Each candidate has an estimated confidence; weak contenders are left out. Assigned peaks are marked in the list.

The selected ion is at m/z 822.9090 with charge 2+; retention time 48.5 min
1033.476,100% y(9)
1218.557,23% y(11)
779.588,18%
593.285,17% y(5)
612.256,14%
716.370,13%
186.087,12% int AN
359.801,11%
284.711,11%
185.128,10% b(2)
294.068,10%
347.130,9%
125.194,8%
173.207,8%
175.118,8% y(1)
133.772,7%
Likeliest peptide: ALLEANPDLDSETTR
Probability correct: 0.90
Modified residues: none; Chemical formula: C68H113N19O28; Precursor error: +1.9 ppm; Cleavages seen: 5 of 14; Measured neutral mass: 1643.803 Da

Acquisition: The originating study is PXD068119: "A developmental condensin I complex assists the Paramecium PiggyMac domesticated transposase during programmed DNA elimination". The sample originates from Paramecium tetraurelia. The digest was prepared with trypsin. MS/MS acquired on timsTOF Pro 2.